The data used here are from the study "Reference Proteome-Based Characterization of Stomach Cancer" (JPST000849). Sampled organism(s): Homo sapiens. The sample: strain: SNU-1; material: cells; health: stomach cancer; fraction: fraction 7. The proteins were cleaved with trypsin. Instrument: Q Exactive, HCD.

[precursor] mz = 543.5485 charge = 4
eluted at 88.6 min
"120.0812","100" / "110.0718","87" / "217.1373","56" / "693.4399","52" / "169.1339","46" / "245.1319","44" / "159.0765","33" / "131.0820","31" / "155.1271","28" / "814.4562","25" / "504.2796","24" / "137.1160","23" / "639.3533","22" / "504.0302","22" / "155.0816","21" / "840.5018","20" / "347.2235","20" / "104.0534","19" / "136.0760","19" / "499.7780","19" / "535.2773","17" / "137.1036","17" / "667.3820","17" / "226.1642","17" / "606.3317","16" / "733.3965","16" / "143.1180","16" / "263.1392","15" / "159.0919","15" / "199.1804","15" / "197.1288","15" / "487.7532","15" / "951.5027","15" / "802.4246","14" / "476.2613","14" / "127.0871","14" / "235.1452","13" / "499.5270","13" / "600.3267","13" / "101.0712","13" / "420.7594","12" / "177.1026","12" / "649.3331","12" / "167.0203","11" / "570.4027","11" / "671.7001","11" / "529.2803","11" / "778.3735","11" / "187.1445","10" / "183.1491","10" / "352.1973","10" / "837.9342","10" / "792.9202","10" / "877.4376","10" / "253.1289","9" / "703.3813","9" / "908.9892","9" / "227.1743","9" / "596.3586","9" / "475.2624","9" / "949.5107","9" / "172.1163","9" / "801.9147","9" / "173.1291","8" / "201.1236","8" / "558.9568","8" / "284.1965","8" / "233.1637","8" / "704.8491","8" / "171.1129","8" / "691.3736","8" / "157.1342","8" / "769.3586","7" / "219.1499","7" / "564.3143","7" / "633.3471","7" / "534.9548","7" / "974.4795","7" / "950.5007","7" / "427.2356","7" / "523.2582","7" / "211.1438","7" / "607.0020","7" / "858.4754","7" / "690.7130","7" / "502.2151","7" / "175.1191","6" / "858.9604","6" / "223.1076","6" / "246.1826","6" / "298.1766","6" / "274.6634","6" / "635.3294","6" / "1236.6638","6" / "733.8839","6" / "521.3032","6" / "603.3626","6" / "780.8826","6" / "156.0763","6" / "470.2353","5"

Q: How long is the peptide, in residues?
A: 20 amino acid residues.

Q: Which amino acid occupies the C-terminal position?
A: K = lysine.

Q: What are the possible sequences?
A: TGPVTLHTQTAIHFAEQIAK(+8)
Confidence: almost certain

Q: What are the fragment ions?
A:
  155.1271 y(1)
  226.1642 y(2)
  596.3586 y(5)
  667.3820 y(6)
  814.4562 y(7)
  951.5027 y(8)
  476.2613 y(8)++
  1236.6638 y(11)
  733.3965 y(13)++
  801.9147 y(14)++
  534.9548 y(14)+++
  858.4754 y(15)++
  908.9892 y(16)++
  606.3317 y(16)+++
  639.3533 y(17)+++
  671.7001 y(18)+++
  504.0302 y(18)++++
  690.7130 y(19)+++
  159.0765 b(2)
  649.3331 b(18)+++
  137.1160 y(1)-H2O
  792.9202 y(14)-H2O++
  949.5107 y(17)-H2O++
  131.0820 a(2)
  298.1766 int. PVT
  352.1973 int. TLH
  101.0712 imm(Q)
  110.0718 imm(H)
  120.0812 imm(F)
  504.2796 y(18)++++ 13C